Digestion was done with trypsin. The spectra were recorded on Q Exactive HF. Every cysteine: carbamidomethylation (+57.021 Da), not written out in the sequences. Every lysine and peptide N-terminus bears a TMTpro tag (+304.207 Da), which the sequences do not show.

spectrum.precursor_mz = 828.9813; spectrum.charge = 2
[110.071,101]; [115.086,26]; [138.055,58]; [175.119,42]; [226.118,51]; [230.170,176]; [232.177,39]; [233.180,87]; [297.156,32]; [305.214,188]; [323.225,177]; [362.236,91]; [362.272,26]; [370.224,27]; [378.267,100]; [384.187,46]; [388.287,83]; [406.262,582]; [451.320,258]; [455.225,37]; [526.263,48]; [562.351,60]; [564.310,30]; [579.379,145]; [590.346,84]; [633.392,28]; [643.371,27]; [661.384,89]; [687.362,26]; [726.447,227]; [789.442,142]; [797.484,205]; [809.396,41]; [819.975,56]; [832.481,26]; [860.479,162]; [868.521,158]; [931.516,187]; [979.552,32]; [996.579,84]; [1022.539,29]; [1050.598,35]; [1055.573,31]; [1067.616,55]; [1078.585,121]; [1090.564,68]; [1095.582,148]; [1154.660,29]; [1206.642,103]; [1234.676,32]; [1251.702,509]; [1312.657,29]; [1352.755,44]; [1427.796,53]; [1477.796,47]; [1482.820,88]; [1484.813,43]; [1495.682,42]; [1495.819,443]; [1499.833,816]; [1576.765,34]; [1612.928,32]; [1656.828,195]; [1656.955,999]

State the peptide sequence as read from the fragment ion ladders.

A neutral mass of 1655.948 Da follows from the precursor at m/z 828.9813 with charge 2+.

Reading from the C-terminal end, the y series starts at water plus a proton (19.018):
y1 451.320: +432.302 = K(+304.21)
y2 579.379: +128.059 = Q
y3 726.447: +147.068 = F
y4 797.484: +71.037 = A
y5 868.521: +71.037 = A
y6 996.579: +128.058 = Q
y7 1067.616: +71.037 = A
y9 1251.702: +184.086 = a gap that could be P + S
Last y ion to MH+: 405.25 = T with the terminal +304.21

b fragments, read from the N-terminus, starting with one proton (1.007):
b1 406.262: +405.255 = T with the terminal +304.21
b3 590.346: +184.084 = a gap that could be P + S
b4 661.384: +71.038 = A
b5 789.442: +128.058 = Q
b6 860.479: +71.037 = A
b7 931.516: +71.037 = A
b8 1078.585: +147.069 = F
b9 1206.642: +128.057 = Q
From the last b ion up to MH+ less water: 432.30 = K(+304.21)

Sequence with mass gaps: T[gap 184.084]AQAAFQK.

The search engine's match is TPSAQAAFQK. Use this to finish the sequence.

184.084: PS, 184.085 by calculation
Total: 1655.949 Da calculated, 1655.948 Da from the precursor.

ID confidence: firm, 99%
Fragment annotation:
305.214,tag ion
378.267,a(1)
384.187,PSAQ internal
406.262,b(1)
451.320,y(1)
455.225,PSAQA internal
526.263,PSAQAA internal
562.351,a(3)
579.379,y(2)
590.346,b(3)
633.392,a(4)
643.371,b(4)-H2O
661.384,b(4)
726.447,y(3)
789.442,b(5)
797.484,y(4)
819.975,precursor-H2O++
832.481,a(6)
860.479,b(6)
868.521,y(5)
931.516,b(7)
979.552,y(6)-NH3
996.579,y(6)
1050.598,y(7)-NH3
1067.616,y(7)
1078.585,b(8)
1206.642,b(9)
1234.676,y(9)-NH3
1251.702,y(9)
1656.955,precursor